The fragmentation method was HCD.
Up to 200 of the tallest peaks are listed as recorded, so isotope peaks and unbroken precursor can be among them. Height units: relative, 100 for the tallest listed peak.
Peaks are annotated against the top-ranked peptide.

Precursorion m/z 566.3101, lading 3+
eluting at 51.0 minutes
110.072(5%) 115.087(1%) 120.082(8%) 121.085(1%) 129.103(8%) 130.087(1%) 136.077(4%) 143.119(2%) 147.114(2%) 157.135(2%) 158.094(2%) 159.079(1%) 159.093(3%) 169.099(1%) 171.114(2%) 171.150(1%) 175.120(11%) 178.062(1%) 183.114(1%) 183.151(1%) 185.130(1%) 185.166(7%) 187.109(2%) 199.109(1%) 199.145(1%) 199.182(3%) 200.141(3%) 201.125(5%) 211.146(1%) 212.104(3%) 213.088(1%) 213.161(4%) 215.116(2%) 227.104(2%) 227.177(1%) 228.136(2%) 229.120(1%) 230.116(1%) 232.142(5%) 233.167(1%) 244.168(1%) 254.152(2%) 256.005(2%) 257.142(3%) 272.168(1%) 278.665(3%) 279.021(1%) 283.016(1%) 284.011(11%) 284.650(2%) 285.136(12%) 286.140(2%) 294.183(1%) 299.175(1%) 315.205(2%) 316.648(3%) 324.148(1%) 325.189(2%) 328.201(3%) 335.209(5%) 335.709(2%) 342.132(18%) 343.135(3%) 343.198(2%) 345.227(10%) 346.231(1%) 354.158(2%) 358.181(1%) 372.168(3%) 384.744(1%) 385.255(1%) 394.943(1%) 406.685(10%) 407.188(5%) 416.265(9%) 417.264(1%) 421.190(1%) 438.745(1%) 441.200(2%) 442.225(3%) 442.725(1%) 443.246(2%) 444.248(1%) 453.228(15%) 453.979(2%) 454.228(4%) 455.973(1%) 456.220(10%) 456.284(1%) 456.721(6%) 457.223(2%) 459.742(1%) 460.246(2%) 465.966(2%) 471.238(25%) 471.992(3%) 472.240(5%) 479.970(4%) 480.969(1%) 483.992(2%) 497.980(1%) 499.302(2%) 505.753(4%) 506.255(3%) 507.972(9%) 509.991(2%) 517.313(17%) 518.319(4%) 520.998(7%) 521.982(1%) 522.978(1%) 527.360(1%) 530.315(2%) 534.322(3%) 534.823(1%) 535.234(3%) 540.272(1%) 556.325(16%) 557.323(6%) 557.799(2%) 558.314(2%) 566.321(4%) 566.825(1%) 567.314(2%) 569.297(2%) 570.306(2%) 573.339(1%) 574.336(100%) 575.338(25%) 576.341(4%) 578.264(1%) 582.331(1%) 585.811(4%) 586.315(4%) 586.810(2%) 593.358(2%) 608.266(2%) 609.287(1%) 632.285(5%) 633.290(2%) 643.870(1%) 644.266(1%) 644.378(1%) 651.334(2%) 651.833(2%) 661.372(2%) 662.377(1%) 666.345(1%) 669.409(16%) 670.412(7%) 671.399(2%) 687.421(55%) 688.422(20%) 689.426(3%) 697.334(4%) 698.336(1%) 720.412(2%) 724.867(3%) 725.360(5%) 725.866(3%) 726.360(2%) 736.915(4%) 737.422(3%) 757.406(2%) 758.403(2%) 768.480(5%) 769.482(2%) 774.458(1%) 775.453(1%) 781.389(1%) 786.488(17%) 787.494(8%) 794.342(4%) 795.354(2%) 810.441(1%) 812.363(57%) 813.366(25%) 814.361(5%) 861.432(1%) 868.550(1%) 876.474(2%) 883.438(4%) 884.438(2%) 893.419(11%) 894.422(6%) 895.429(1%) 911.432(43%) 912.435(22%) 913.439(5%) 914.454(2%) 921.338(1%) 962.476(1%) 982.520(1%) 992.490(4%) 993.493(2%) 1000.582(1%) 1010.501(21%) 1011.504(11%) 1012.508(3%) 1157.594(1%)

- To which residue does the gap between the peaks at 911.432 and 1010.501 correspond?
  The spacing of 99.069 matches valine (V), whose residue mass is 99.068.

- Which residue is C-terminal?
  Arginine, R.

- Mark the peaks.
  175.120 y(1) | 232.142 y(2) | 345.227 y(3) | 416.265 y(4) | 517.313 y(5) | 574.336 y(6) | 687.421 y(7) | 786.488 y(8) | 1000.582 y(10) | 285.136 b(2) | 372.168 b(3) | 471.238 b(4) | 284.650 b(5)²⁺ | 697.334 b(6) | 812.363 b(7) | 406.685 b(7)²⁺ | 911.432 b(8) | 456.220 b(8)²⁺ | 1010.501 b(9) | 505.753 b(9)²⁺ | 158.094 y(1)-NH3 | 215.116 y(2)-NH3 | 328.201 y(3)-NH3 | 499.302 y(5)-H2O | 556.325 y(6)-H2O | 278.665 y(6)-H2O²⁺ | 669.409 y(7)-H2O | 335.209 y(7)-H2O²⁺ | 768.480 y(8)-H2O | 384.744 y(8)-H2O²⁺ | 354.158 b(3)-H2O | 453.228 b(4)-H2O | 893.419 b(8)-H2O | 992.490 b(9)-H2O | 257.142 a(2) | 443.246 a(4) | 883.438 a(8) | 143.119 int LG-CO | 157.135 int AI-CO | 159.079 int GT | 169.099 int SV-H2O | 171.114 int LG | 171.150 int VV-CO | 185.130 int AI | 185.166 int VL-CO | 187.109 int SV | 199.109 int PE-CO | 199.145 int VV | 212.104 int GTA-H2O | 213.161 int VL | 227.104 int PE | 230.116 int GTA | 342.132 int PED | 343.198 int LGTA | 441.200 int VPED | 540.272 int PEDVV | 110.072 immonium H | 120.082 immonium F | 121.085 immonium F isotope | 286.140 b(2) isotope | 335.709 y(7)-H2O²⁺ isotope | 343.135 int PED isotope | 346.231 y(3) isotope | 407.188 b(7)²⁺ isotope | 417.264 y(4) isotope | 444.248 a(4) isotope | 454.228 b(4)-H2O isotope | 456.721 b(8)²⁺ isotope | 457.223 b(8)²⁺ 2nd isotope | 472.240 b(4) isotope | 506.255 b(9)²⁺ isotope | 518.319 y(5) isotope | 575.338 y(6) isotope | 576.341 y(6) 2nd isotope | 670.412 y(7)-H2O isotope | 688.422 y(7) isotope | 689.426 y(7) 2nd isotope | 698.336 b(6) isotope | 769.482 y(8)-H2O isotope | 787.494 y(8) isotope | 813.366 b(7) isotope | 884.438 a(8) isotope | 894.422 b(8)-H2O isotope | 895.429 b(8)-H2O 2nd isotope | 912.435 b(8) isotope | 913.439 b(8) 2nd isotope | 993.493 b(9)-H2O isotope | 1011.504 b(9) isotope | 1012.508 b(9) 2nd isotope

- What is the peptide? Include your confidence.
  HFSVPEDVVLGTAIGR (secure)

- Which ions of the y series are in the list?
  y1, y2, y3, y4, y5, y6, y7, y8 and y10.

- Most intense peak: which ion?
  Peak m/z 574.336 -> y(6): the last 6 residues (GTAIGR), charge 1+.

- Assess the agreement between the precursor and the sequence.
  The m/z calculates to 566.3054, so the error is +8.3 ppm.